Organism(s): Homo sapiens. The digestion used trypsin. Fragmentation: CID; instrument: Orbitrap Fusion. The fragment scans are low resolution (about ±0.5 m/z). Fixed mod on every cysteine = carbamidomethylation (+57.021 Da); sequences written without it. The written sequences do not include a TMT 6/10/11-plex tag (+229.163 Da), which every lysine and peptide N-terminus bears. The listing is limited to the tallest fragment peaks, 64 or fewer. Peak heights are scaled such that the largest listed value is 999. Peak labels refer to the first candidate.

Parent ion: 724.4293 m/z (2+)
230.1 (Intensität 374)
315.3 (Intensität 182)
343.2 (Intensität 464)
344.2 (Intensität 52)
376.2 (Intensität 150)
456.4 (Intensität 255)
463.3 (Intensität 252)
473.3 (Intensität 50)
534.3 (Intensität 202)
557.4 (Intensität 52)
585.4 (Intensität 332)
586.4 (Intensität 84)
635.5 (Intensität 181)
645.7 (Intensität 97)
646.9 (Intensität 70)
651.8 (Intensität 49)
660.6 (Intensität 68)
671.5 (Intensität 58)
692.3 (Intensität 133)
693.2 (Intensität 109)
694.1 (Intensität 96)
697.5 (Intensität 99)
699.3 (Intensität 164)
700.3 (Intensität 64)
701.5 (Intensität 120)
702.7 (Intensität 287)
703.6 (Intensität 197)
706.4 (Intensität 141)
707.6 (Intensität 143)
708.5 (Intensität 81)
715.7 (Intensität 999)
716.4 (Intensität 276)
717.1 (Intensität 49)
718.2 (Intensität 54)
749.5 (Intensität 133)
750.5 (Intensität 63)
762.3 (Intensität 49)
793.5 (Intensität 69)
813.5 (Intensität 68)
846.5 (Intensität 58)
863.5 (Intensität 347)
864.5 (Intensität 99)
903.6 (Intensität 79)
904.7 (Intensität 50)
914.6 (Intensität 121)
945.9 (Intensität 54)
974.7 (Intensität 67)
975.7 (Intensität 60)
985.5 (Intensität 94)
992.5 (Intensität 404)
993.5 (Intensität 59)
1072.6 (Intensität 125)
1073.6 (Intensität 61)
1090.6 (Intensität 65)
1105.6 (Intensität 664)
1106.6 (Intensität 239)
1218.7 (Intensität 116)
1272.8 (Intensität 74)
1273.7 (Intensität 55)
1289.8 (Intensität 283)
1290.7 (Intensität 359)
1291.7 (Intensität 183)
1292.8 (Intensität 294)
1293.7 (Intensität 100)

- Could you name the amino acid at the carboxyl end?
  The residue is lysine (K).

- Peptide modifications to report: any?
  No, nothing to report.

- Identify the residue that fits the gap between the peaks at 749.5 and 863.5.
  Peak-to-peak difference 114.0; matches asparagine (N), residue mass 114.0.

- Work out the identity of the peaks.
  315.3,a1
343.2,b1
376.2,y1
456.4,b2
463.3,y2
534.3,y3
557.4,a3
585.4,b3
586.4,b3 isotope
635.5,y4
671.5,a4
699.3,b4
700.3,b4 isotope
715.7,precursor-H2O++
716.4,precursor-NH3++
749.5,y5
750.5,y5 isotope
813.5,b5
846.5,y6-NH3
863.5,y6
864.5,y6 isotope
914.6,b6
974.7,y7-H2O
985.5,b7
992.5,y7
993.5,y7 isotope
1072.6,b8
1073.6,b8 isotope
1105.6,y8
1106.6,y8 isotope

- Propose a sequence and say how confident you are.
  IIENNTASK
Probability correct: 99%

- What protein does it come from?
  Probable ATP-dependent RNA helicase DDX60 (DDX60, Q8IY21), residues 944 to 952.